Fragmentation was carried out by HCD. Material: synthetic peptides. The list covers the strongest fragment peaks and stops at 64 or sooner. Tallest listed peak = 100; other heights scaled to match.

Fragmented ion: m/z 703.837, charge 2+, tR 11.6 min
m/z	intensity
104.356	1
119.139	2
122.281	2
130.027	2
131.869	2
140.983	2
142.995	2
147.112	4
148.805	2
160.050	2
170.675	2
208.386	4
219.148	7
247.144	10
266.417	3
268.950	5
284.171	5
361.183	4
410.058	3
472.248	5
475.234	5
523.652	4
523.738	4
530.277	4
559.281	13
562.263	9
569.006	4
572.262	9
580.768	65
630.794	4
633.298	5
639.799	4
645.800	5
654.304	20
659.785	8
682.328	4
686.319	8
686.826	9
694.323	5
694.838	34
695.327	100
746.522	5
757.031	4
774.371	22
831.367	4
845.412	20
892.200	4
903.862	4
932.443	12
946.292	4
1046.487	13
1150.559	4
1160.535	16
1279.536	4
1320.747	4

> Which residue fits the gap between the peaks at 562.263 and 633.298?
Spacing 71.035 -> alanine (A), residue mass 71.037.

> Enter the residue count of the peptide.
Residues: 13.

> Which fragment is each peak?
695.327 precursor-NH3 2+; 580.768 y11 2+; 694.838 precursor-H2O 2+; 774.371 y7; 654.304 y12 2+; 845.412 y8; 1160.535 y11; 1046.487 y10; 559.281 y5; 932.443 y9; 247.144 b2; 562.263 b5; 572.262 y11-NH3 2+; 219.148 a2; 633.298 b6; 475.234 b4; 645.800 y12-NH3 2+; 472.248 y4; 284.171 y2; 361.183 b3; 523.738 y10 2+; 630.794 b12 2+; 147.112 y1; 831.367 b8-NH3

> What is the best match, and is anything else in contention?
VFNNSASQSSTHK
Confidence in the match: firm, 99%